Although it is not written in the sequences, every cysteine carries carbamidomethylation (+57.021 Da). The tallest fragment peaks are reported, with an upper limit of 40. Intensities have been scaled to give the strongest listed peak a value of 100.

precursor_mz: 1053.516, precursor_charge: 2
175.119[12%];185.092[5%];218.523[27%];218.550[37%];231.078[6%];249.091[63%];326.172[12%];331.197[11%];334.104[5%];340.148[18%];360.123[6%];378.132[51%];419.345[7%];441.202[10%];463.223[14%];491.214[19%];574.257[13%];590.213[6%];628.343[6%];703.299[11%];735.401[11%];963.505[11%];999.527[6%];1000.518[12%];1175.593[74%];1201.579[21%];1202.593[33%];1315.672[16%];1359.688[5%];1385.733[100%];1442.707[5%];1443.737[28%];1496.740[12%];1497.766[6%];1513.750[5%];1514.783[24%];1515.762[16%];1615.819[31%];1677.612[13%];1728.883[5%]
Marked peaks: 1385.733 = y(12); 1175.593 = y(10); 249.091 = b(2); 378.132 = b(3); 1615.819 = y(14); 1514.783 = y(13); 491.214 = b(4); 463.223 = a(4); 574.257 = b(5)-H2O; 326.172 = IPD internal; 1496.740 = y(13)-H2O; 963.505 = y(8); 331.197 = y(3); 735.401 = y(6); 703.299 = b(6)-H2O; 231.078 = b(2)-H2O; 360.123 = b(3)-H2O; 1497.766 = y(13)-NH3; 1728.883 = y(15); 185.092 = b(2)-CH4SO
Putative peptide: M[+15.9949]TEITEPIPDIDQLYSPK
P(correct): 99%
Formula: C93H148N20O33S
Monoisotopic mass: 2105.0238 Da
Cleavages seen: 9 of 17
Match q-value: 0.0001
Order not shown by the fragments: M1-T2, P7-I8, P9-D10, I11-D12, Q13-Y15, S16-K18

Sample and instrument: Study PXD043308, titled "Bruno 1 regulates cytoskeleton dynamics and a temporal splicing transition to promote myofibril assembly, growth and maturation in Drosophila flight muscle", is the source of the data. The specimen is from Drosophila melanogaster. Recorded for this sample: material: flight muscle. Proteolysis: trypsin. Spectra were acquired by HCD fragmentation; the instrument was Q Exactive HF.